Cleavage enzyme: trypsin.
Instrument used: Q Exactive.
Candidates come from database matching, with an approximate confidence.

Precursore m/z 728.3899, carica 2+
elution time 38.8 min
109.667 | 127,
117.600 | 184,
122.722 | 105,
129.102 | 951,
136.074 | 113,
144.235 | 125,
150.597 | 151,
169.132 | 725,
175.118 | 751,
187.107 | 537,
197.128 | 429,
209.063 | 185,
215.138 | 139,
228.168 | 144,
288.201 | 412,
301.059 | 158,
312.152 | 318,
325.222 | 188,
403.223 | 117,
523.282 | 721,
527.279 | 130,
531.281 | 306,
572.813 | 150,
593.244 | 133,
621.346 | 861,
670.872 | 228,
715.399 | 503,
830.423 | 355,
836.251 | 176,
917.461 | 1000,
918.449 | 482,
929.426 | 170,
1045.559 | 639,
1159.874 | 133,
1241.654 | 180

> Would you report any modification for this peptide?
No modification to report.

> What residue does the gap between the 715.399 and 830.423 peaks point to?
The residue matching the gap of 115.024 is aspartate (D), residue mass 115.027.

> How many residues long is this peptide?
Length: 14 residues.

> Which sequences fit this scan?
1. DVPVKSDAIGEVAR: 99%

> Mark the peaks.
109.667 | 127 unassigned,
117.600 | 184 unassigned,
122.722 | 105 unassigned,
129.102 | 951 unassigned,
136.074 | 113 unassigned,
144.235 | 125 unassigned,
150.597 | 151 unassigned,
169.132 | 725 VP-CO internal,
175.118 | 751 y1,
187.107 | 537 a2,
197.128 | 429 VP internal,
209.063 | 185 unassigned,
215.138 | 139 unassigned,
228.168 | 144 VK internal,
288.201 | 412 unassigned,
301.059 | 158 unassigned,
312.152 | 318 b3,
325.222 | 188 PVK internal,
403.223 | 117 unassigned,
523.282 | 721 y10²⁺,
527.279 | 130 PVKSD internal,
531.281 | 306 y5,
572.813 | 150 y11²⁺,
593.244 | 133 unassigned,
621.346 | 861 y12²⁺,
670.872 | 228 y13²⁺,
715.399 | 503 y7,
830.423 | 355 y8,
836.251 | 176 unassigned,
917.461 | 1000 y9,
918.449 | 482 unassigned,
929.426 | 170 unassigned,
1045.559 | 639 y10,
1159.874 | 133 unassigned,
1241.654 | 180 y12

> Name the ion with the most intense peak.
The identity of the m/z 917.461 peak is y9: the last 9 residues (SDAIGEVAR), charge 1+.

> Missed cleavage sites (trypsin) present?
1 missed: after K5.

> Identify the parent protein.
Glutamate synthase [NADPH] large chain (gltB, A0A0K2GHL8), residues 131 to 144.

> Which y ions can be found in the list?
y1, y5, y7, y8, y9, y10, y11, y12 and y13.